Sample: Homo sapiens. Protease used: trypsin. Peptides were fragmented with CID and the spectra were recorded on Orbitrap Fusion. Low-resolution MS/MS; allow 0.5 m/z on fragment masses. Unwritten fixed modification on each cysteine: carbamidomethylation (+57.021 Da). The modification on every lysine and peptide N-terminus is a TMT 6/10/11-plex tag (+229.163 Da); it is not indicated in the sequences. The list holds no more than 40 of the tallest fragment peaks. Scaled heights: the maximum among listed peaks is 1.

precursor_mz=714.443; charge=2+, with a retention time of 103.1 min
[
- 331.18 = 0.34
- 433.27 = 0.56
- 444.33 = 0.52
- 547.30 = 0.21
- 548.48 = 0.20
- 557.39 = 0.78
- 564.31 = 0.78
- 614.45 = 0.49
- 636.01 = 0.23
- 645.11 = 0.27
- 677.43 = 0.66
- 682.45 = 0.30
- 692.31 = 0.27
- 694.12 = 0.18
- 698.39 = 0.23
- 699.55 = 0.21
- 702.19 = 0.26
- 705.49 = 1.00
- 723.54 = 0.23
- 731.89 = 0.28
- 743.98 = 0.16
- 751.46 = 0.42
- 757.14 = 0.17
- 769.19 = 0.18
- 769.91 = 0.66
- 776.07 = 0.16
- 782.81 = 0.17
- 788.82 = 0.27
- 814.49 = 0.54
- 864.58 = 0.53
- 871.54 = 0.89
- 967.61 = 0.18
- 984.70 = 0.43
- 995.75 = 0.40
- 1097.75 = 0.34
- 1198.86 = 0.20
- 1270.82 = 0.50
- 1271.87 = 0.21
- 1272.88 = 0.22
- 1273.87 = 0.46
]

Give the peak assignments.
433.27  y2+
564.31  y3+
677.43  y4+
814.49  y5+
871.54  y6+
984.70  y7+
1097.75  y8+
331.18  b1+
444.33  b2+
557.39  b3+
614.45  b4+
751.46  b5+
864.58  b6+
995.75  b7+
547.30  y3-NH3+
723.54  a5+
967.61  y7-NH3+ or a7+
705.49  precursor-H2O++

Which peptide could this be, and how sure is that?
TLLGHLMGK
Chance of being right: 0.99

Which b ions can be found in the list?
b1, b2, b3, b4, b5, b6 and b7.

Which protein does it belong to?
Laminin subunit alpha-5 (LAMA5, O15230), residues 268 to 276.

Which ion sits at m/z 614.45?
Peak m/z 614.45 -> b4+: the first 4 residues (TLLG), charge 1+.